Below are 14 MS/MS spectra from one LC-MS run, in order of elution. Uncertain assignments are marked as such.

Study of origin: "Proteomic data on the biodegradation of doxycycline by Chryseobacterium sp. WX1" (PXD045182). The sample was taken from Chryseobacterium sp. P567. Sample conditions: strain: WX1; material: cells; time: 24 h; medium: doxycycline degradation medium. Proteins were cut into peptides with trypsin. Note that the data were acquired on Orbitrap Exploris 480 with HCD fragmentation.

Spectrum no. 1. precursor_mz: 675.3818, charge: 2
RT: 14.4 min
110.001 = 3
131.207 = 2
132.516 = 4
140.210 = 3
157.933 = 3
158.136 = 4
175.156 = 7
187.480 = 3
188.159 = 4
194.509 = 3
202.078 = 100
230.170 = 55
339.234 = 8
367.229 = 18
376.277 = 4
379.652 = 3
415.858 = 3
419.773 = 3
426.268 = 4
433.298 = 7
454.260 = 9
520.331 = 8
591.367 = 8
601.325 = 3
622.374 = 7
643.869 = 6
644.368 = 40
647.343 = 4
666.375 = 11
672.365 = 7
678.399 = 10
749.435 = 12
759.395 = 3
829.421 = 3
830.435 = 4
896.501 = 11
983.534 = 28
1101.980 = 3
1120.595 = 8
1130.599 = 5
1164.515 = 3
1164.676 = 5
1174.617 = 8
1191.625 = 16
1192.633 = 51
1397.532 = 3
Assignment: (+229.16)-HSFASASGK(+229.16)
Certainty: 99%
Other possibilities: none
Molecular formula: C54[13C]8H98N14[15N]2O17
Monoisotopic mass: 1348.7505 Da
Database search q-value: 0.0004
Neutral mass: 1348.749 Da
Peptide ends: one end was not made by the enzyme
Order taken from the database: none
Peaks accounted for: 230.170 [tag ion], 339.234 [a1], 367.229 [b1], 376.277 [y1], 426.268 [a2], 433.298 [y2], 454.260 [b2], 520.331 [y3], 591.367 [y4], 601.325 [b3], 644.368 [a4], 666.375 [parent-H2O²⁺], 672.365 [b4], 678.399 [y5], 749.435 [y6], 759.395 [b5], 830.435 [b6], 896.501 [y7], 983.534 [y8]

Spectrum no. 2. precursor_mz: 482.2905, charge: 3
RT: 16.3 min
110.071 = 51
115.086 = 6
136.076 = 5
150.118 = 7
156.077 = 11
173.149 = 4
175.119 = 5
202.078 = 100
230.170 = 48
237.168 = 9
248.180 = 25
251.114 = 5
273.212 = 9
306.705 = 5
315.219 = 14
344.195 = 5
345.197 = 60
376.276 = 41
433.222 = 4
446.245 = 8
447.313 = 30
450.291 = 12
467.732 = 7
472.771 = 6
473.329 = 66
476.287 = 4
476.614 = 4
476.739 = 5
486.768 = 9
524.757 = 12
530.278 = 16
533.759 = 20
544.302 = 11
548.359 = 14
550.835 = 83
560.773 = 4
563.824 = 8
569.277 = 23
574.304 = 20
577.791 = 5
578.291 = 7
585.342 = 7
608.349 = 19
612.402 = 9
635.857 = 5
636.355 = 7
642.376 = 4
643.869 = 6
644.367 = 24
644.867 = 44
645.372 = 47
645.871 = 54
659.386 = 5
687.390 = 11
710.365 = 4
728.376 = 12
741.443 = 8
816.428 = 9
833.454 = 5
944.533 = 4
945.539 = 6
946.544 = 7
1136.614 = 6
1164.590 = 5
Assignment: (+229.16)-N(+0.98)TQLERPK(+229.16)
Certainty: 99%
Other possibilities: none
Molecular formula: C57[13C]8H111N15[15N]2O19
Monoisotopic mass: 1443.8451 Da
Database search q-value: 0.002
Neutral mass: 1443.850 Da
Order taken from the database: none
Peaks accounted for: 230.170 [tag ion], 237.168 [y2²⁺], 306.705 [y3-NH3²⁺], 315.219 [y3²⁺], 345.197 [b1], 376.276 [y1], 446.245 [b2], 473.329 [y2], 476.287 [parent-H2O³⁺], 476.614 [parent-NH3³⁺], 486.768 [b6²⁺], 550.835 [y7²⁺], 574.304 [b3], 612.402 [y3-NH3], 687.390 [b4], 741.443 [y4-NH3], 816.428 [b5]

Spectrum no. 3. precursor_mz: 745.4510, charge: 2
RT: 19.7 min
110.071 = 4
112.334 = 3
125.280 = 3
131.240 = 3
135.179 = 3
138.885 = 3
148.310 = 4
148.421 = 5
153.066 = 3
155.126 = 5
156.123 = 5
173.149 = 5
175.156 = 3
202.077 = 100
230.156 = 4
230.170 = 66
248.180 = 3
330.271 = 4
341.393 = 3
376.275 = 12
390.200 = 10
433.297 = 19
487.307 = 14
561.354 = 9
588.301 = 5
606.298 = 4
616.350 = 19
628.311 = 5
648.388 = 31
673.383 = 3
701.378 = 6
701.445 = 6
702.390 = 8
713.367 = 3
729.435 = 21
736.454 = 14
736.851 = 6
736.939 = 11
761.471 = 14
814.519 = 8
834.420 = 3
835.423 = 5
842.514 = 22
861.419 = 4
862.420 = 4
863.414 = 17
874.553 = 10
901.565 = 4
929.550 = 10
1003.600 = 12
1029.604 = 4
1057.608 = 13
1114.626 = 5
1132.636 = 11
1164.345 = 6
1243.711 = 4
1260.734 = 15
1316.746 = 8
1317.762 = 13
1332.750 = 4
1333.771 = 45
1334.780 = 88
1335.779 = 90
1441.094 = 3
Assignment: K(+229.16)EELLSQGK(+229.16)
Certainty: 95%
Other possibilities: none
Molecular formula: C60[13C]8H118N14[15N]2O20
Monoisotopic mass: 1488.8917 Da
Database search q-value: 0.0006
Neutral mass: 1488.887 Da
Order taken from the database: none
Peaks accounted for: 230.170 [tag ion], 330.271 [a1], 376.275 [y1], 433.297 [y2], 487.307 [b2], 561.354 [y3], 616.350 [b3], 648.388 [y4], 729.435 [b4], 736.454 [parent-H2O²⁺], 736.939 [parent-NH3²⁺], 761.471 [y5], 814.519 [a5], 842.514 [b5], 874.553 [y6], 929.550 [b6], 1003.600 [y7], 1057.608 [b7], 1114.626 [b8], 1132.636 [y8]

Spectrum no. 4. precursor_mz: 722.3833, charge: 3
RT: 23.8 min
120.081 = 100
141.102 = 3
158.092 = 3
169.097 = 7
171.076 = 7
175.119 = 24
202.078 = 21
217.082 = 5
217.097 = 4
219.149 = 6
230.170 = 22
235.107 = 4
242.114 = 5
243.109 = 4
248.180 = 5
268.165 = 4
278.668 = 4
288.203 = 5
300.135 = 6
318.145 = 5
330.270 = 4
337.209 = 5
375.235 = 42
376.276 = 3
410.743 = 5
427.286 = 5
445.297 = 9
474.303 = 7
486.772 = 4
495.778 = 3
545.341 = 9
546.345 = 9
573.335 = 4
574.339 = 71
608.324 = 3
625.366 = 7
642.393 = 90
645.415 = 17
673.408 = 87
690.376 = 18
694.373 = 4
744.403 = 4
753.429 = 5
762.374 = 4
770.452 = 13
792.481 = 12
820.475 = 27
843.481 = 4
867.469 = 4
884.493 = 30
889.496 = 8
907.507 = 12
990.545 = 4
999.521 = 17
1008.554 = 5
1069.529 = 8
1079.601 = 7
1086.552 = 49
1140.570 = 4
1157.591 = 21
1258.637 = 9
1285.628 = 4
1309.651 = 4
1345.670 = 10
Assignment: K(+229.16)SEVFSTASDNQPAVSIR
Certainty: 95%
Other possibilities: none
Molecular formula: C90[13C]4H154N25[15N]O32
Monoisotopic mass: 2164.1327 Da
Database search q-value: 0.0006
Neutral mass: 2164.128 Da
Order taken from the database: K1-S2
Peaks accounted for: 120.081 [F immonium], 141.102 [internal PA-CO], 158.092 [y1-NH3], 169.097 [internal PA], 175.119 [y1], 217.082 [internal SE], 217.097 [internal FS-H2O], 230.170 [tag ion], 235.107 [internal FS], 243.109 [internal NQ], 268.165 [internal PAV], 278.668 [b3-H2O²⁺], 288.203 [y2], 330.270 [a1], 337.209 [b4²⁺], 375.235 [y3], 410.743 [b5²⁺], 427.286 [b2-H2O], 445.297 [b2], 474.303 [y4], 495.778 [b7-H2O²⁺], 545.341 [y5], 546.345 [a3], 574.339 [b3], 625.366 [y6-NH3], 642.393 [y6], 645.415 [a4], 673.408 [b4], 753.429 [y7-NH3], 762.374 [b12²⁺], 770.452 [y7], 792.481 [a5], 820.475 [b5], 867.469 [y8-NH3], 884.493 [y8], 889.496 [b6-H2O], 907.507 [b6], 990.545 [b7-H2O], 999.521 [y9], 1008.554 [b7], 1069.529 [y10-NH3], 1079.601 [b8], 1086.552 [y10], 1140.570 [y11-NH3], 1157.591 [y11], 1258.637 [y12], 1345.670 [y13]

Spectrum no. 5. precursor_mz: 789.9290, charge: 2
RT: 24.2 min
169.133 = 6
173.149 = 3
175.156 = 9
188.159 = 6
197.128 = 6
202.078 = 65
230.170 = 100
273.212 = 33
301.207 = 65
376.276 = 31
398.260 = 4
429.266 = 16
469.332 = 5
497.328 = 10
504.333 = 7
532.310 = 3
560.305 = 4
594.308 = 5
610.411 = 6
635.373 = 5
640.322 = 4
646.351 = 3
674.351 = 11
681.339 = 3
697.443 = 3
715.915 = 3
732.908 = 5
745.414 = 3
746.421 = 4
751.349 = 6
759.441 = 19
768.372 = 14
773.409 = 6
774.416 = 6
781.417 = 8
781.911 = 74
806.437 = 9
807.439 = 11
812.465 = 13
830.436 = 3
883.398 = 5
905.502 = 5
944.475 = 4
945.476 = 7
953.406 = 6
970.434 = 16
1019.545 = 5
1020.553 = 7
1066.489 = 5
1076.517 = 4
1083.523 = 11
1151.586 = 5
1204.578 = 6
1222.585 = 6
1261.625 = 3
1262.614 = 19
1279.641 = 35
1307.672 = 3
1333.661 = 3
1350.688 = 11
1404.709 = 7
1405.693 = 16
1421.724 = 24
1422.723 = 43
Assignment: (+229.16)-AQMNVGNMQK(+229.16)
Certainty: 99%
Other possibilities: none
Molecular formula: C60[13C]8H117N17[15N]2O19S2
Monoisotopic mass: 1577.8424 Da
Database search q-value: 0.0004
Neutral mass: 1577.843 Da
Peptide ends: one end was not made by the enzyme
Order taken from the database: none
Peaks accounted for: 230.170 [tag ion], 273.212 [a1], 301.207 [b1], 376.276 [y1], 429.266 [b2], 504.333 [y2], 532.310 [a3], 560.305 [b3], 635.373 [y3], 646.351 [a4], 674.351 [b4], 773.409 [b5], 781.417 [parent-NH3²⁺], 806.437 [y5], 830.436 [b6], 905.502 [y6], 944.475 [b7], 1019.545 [y7], 1261.625 [y9-NH3]

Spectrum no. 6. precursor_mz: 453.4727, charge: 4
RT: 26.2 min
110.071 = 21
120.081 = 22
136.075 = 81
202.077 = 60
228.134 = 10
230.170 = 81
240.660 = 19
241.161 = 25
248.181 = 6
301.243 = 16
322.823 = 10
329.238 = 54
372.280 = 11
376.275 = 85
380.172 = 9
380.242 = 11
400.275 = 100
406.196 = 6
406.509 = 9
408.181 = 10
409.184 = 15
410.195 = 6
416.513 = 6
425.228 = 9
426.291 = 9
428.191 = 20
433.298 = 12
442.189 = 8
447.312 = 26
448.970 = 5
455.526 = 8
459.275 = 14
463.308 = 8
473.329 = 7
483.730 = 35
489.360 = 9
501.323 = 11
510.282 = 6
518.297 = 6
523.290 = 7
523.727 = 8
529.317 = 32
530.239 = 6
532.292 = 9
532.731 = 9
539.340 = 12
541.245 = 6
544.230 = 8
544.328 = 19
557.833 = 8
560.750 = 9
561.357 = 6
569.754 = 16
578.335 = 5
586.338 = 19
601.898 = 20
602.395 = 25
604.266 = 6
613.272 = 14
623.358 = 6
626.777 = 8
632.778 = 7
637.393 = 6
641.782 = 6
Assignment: none found
Neutral mass: 1809.862 Da

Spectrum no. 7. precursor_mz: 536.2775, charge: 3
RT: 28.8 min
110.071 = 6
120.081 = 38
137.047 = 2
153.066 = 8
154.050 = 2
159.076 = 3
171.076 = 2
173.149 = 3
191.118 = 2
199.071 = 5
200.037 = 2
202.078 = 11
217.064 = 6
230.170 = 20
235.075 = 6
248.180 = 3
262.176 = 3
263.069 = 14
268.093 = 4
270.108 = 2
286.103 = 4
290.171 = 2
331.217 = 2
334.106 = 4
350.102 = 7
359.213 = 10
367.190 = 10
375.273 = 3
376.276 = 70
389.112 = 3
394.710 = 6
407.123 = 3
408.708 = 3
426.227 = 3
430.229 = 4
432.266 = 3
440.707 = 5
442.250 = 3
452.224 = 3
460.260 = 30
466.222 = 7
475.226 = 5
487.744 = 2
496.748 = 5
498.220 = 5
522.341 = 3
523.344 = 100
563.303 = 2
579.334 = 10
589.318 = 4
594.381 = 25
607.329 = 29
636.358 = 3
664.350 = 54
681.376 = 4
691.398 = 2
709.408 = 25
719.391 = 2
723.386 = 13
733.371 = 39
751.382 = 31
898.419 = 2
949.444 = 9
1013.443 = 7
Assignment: (+229.16)-ETFGSM(+15.99)DAFK(+229.16)
Certainty: 99%
Other possibilities: none
Molecular formula: C66[13C]8H113N13[15N]2O22S
Monoisotopic mass: 1605.8114 Da
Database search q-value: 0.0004
Neutral mass: 1605.811 Da
Peptide ends: one end was not made by the enzyme
Order taken from the database: none
Peaks accounted for: 120.081 [F immonium], 217.064 [internal SM(+15.99)-H2O], 230.170 [tag ion], 235.075 [internal SM(+15.99)], 262.176 [y2²⁺], 263.069 [internal M(+15.99)D], 331.217 [a1], 334.106 [internal M(+15.99)DA], 350.102 [internal SM(+15.99)D], 359.213 [b1], 376.276 [y1], 407.123 [internal GSM(+15.99)D], 432.266 [a2], 442.250 [b2-H2O], 460.260 [b2], 523.344 [y2], 579.334 [a3], 589.318 [b3-H2O], 594.381 [y3], 607.329 [b3], 636.358 [a4], 664.350 [b4], 691.398 [y4-H2O], 709.408 [y4], 723.386 [a5], 733.371 [b5-H2O], 751.382 [b5], 898.419 [b6], 949.444 [b7-CH4SO], 1013.443 [b7]

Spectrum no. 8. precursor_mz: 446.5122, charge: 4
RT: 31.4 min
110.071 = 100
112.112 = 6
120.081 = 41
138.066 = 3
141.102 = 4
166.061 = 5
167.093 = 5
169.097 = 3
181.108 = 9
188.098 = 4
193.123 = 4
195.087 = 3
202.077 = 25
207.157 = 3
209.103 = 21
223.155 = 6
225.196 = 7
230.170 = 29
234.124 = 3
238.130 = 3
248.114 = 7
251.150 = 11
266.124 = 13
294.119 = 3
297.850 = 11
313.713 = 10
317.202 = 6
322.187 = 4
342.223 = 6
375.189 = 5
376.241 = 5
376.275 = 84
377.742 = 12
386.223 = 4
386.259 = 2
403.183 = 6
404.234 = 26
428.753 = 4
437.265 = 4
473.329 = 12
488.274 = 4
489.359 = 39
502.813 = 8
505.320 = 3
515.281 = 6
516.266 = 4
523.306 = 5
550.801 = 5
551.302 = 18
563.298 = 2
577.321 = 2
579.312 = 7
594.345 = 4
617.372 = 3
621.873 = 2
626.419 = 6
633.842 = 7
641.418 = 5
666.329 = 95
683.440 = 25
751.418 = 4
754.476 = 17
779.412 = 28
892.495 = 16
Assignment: (+229.16)-SSFDLLHAGHIK(+229.16)
Certainty: 99%
Other possibilities: none
Molecular formula: C76[13C]8H133N19[15N]2O21
Monoisotopic mass: 1782.0194 Da
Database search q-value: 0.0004
Neutral mass: 1782.020 Da
Peptide ends: one end was not made by the enzyme
Order taken from the database: none
Peaks accounted for: 110.071 [H immonium], 120.081 [F immonium], 167.093 [internal GH-CO], 181.108 [internal HA-CO], 195.087 [internal GH], 209.103 [internal HA], 223.155 [internal LH-CO], 230.170 [tag ion], 251.150 [internal LH], 266.124 [internal HAG], 297.850 [y6³⁺], 313.713 [y3²⁺], 317.202 [b1], 322.187 [internal LHA], 342.223 [y4²⁺], 376.241 [a2], 376.275 [y1], 377.742 [y5²⁺], 386.223 [b2-H2O], 403.183 [internal HAGH], 404.234 [b2], 489.359 [y2], 502.813 [y7²⁺], 515.281 [b7²⁺], 523.306 [a3], 550.801 [b8²⁺], 551.302 [b3], 579.312 [b9²⁺], 626.419 [y3], 666.329 [b4], 683.440 [y4], 751.418 [a5], 754.476 [y5], 779.412 [b5], 892.495 [b6]

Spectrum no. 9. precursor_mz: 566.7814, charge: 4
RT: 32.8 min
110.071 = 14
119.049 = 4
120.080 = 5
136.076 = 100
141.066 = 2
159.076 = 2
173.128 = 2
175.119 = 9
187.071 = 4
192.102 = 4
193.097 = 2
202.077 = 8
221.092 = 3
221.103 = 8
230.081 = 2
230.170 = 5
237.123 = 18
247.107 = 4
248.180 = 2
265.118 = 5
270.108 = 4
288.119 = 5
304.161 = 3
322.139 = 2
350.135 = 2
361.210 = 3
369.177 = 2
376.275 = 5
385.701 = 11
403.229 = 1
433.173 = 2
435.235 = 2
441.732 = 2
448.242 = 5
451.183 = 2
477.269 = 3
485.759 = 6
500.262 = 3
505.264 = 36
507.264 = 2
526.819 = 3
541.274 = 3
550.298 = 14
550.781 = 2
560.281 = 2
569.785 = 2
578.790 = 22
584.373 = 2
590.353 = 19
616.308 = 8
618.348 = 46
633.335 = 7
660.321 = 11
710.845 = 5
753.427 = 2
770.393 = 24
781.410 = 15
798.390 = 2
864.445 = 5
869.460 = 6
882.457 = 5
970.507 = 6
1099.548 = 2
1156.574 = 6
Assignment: (+229.16)-MSGIYTYGETVHMFIER isolated at M+1
Certainty: 99%
Other possibilities: none
Molecular formula: C99[13C]4H156N23[15N]O29S2
Monoisotopic mass: 2262.1016 Da
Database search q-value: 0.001
Neutral mass: 2263.096 Da (M+1 peak)
Order taken from the database: Y7-I15
Peaks accounted for: 110.071 [H immonium], 120.080 [F immonium], 136.076 [Y immonium], 159.076 [internal GE-CO], 175.119 [y1], 187.071 [internal GE], 193.097 [internal YG-CO], 221.092 [internal YG], 230.170 [tag ion], 237.123 [internal YT-CO], 247.107 [internal YT-H2O], 265.118 [internal YT], 270.108 [internal GET-H2O], 288.119 [internal GET], 304.161 [y2], 322.139 [internal TYG], 350.135 [internal YGE], 361.210 [b1], 448.242 [b2], 451.183 [internal TYGE], 477.269 [a3], 505.264 [b3], 590.353 [a4], 618.348 [b4], 781.410 [b5], 864.445 [b6-H2O], 882.457 [b6]

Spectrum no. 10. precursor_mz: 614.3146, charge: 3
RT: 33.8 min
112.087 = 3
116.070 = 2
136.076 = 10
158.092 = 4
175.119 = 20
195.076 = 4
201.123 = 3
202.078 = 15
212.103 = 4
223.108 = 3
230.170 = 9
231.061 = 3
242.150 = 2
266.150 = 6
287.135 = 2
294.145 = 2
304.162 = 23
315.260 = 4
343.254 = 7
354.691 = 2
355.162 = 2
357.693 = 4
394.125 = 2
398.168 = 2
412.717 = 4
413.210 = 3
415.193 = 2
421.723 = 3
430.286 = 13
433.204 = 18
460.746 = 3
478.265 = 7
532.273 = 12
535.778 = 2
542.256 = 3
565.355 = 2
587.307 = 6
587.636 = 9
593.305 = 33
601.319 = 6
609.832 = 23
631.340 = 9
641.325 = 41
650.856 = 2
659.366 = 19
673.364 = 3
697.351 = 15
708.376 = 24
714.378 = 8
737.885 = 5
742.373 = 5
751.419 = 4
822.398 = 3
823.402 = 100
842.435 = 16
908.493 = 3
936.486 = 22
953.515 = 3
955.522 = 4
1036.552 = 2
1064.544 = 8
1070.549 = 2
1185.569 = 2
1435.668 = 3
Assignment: (+229.16)-LSYDDLQMVIEER isolated at M+1
Certainty: 90%
Other possibilities: none
Molecular formula: C77[13C]4H131N18[15N]O27S
Monoisotopic mass: 1838.9287 Da
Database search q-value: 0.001
Neutral mass: 1839.922 Da (M+1 peak)
Order taken from the database: Y3-D4, M8-I10
Peaks accounted for: 112.087 [R-NH3 immonium], 136.076 [Y immonium], 158.092 [y1-NH3], 175.119 [y1], 230.170 [tag ion], 231.061 [internal DD], 242.150 [internal LQ], 287.135 [y2-NH3], 304.162 [y2], 315.260 [a1], 343.254 [b1], 394.125 [internal YDD], 415.193 [y3-H2O], 430.286 [b2], 433.204 [y3], 565.355 [a3], 708.376 [b4], 823.402 [b5], 908.493 [a6], 936.486 [b6], 1036.552 [a7], 1064.544 [b7]

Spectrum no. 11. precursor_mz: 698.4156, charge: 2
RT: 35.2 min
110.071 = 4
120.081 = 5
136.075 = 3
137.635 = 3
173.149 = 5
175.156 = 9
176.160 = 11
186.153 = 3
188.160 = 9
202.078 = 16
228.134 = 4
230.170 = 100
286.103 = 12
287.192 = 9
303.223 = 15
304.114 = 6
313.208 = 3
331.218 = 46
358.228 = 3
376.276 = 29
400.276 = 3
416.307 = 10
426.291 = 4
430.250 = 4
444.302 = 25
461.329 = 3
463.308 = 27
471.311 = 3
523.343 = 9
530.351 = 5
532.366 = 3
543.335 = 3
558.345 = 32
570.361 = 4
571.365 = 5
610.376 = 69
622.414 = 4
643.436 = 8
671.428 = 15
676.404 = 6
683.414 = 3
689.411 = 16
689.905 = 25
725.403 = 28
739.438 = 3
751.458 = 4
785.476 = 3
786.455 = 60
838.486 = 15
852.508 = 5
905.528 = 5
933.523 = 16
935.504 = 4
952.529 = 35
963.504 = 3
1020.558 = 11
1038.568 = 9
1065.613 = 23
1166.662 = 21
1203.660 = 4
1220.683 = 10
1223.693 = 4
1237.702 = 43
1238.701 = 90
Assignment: (+229.16)-TLNLN(+0.98)FSK(+229.16)
Certainty: 99%
Other possibilities: none
Molecular formula: C58[13C]8H108N12[15N]2O18
Monoisotopic mass: 1394.8175 Da
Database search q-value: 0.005
Neutral mass: 1394.817 Da
Order taken from the database: none
Peaks accounted for: 120.081 [F immonium], 228.134 [internal LN], 230.170 [tag ion], 303.223 [a1], 331.218 [b1], 376.276 [y1], 416.307 [a2], 426.291 [b2-H2O], 444.302 [b2], 463.308 [y2], 530.351 [a3], 558.345 [b3], 610.376 [y3], 643.436 [a4], 671.428 [b4], 689.411 [parent-H2O²⁺], 689.905 [parent-NH3²⁺], 725.403 [y4], 786.455 [b5], 838.486 [y5], 905.528 [a6], 933.523 [b6], 935.504 [y6-NH3], 952.529 [y6], 1020.558 [b7], 1065.613 [y7]

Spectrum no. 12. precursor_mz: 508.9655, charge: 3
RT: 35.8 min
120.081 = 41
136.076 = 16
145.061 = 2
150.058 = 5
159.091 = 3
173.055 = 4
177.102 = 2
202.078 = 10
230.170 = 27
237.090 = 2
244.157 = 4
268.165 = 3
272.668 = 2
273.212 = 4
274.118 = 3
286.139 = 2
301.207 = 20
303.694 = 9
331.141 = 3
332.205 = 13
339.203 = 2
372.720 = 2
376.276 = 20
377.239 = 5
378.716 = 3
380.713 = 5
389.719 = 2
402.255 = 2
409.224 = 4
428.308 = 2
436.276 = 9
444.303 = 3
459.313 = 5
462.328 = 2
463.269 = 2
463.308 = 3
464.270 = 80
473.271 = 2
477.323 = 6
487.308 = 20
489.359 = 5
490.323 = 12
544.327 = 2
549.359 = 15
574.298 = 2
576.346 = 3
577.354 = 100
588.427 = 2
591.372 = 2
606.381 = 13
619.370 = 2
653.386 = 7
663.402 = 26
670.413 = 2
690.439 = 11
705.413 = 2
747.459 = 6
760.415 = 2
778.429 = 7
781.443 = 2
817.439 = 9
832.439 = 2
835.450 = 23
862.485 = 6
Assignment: (+229.16)-AYLIGDGFT(-18.01)K(+229.16)
Certainty: 80%
Other possibilities: none
Neutral mass: 1523.875 Da
Peaks accounted for: 120.081 [F immonium], 136.076 [Y immonium], 145.061 [internal GD-CO], 173.055 [internal GD], 230.170 [tag ion], 273.212 [a1], 286.139 [internal IGD], 301.207 [b1], 303.694 [y3²⁺], 332.205 [y4²⁺], 376.276 [y1], 380.713 [y5-H2O²⁺], 389.719 [y5²⁺], 409.224 [y6-H2O²⁺], 436.276 [a2], 459.313 [y2], 464.270 [b2], 549.359 [a3], 577.354 [b3], 606.381 [y3], 663.402 [y4], 690.439 [b4], 747.459 [b5], 760.415 [y5-H2O], 778.429 [y5], 817.439 [y6-H2O], 835.450 [y6], 862.485 [b6]

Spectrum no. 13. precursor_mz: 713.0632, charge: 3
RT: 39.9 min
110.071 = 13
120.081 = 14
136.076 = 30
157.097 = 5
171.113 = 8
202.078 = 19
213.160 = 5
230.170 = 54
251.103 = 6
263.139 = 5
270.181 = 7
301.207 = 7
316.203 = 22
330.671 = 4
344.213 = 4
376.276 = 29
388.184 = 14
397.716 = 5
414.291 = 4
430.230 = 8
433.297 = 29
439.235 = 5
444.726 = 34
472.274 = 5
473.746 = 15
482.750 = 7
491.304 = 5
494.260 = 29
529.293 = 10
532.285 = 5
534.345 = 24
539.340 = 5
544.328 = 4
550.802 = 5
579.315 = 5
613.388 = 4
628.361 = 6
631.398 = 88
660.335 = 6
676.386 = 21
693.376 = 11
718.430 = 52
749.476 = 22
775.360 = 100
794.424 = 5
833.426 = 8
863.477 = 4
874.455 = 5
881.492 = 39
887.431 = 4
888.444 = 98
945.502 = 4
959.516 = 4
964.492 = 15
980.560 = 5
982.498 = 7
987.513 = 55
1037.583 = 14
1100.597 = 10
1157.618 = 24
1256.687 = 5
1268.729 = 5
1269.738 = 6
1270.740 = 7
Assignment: (+229.16)-NAGGMDLVLGVYSPTGK(+229.16)
Certainty: 99%
Other possibilities: none
Molecular formula: C89[13C]8H159N21[15N]2O28S
Monoisotopic mass: 2136.1655 Da
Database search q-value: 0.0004
Neutral mass: 2136.168 Da
Peptide ends: one end was not made by the enzyme
Order taken from the database: A2-G3
Peaks accounted for: 136.076 [Y immonium], 157.097 [internal GV], 171.113 [internal LG], 213.160 [internal LV], 230.170 [tag ion], 251.103 [internal YS], 263.139 [internal VY], 270.181 [internal VLG], 316.203 [y4²⁺], 344.213 [b1], 376.276 [y1], 433.297 [y2], 472.274 [b3], 529.293 [b4], 534.345 [y3], 613.388 [y4-H2O], 631.398 [y4], 660.335 [b5], 718.430 [y5], 775.360 [b6], 863.477 [y6-H2O], 881.492 [y6], 888.444 [b7], 959.516 [a8], 980.560 [y7], 987.513 [b8], 1037.583 [y8], 1100.597 [b9], 1157.618 [b10], 1256.687 [b11]

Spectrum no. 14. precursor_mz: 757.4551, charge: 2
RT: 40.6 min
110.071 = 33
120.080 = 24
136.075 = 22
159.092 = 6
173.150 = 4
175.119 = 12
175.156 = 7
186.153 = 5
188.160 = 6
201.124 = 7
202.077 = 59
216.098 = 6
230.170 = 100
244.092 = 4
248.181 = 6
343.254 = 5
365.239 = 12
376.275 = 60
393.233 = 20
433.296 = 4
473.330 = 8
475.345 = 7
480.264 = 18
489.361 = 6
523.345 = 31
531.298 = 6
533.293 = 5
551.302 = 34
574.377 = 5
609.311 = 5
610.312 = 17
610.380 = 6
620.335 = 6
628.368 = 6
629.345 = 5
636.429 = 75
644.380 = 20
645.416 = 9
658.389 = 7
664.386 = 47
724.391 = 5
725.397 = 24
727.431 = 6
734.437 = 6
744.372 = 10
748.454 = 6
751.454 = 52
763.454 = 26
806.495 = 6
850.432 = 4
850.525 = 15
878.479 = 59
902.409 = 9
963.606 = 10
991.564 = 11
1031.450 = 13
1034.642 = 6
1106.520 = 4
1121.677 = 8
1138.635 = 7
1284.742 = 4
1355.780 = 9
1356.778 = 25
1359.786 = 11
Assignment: (+229.16)-YSALVN(+0.98)IFK(+229.16)
Certainty: 99%
Other possibilities: none
Molecular formula: C67[13C]8H118N12[15N]2O18
Monoisotopic mass: 1512.8958 Da
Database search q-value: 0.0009
Neutral mass: 1512.896 Da
Order taken from the database: none
Peaks accounted for: 120.080 [F immonium], 136.075 [Y immonium], 230.170 [tag ion], 365.239 [a1], 376.275 [y1], 393.233 [b1], 480.264 [b2], 523.345 [y2], 533.293 [b3-H2O], 551.302 [b3], 636.429 [y3], 664.386 [b4], 748.454 [parent-H2O²⁺], 751.454 [y4], 763.454 [b5], 850.525 [y5], 878.479 [b6], 963.606 [y6], 991.564 [b7], 1034.642 [y7], 1121.677 [y8], 1138.635 [b8]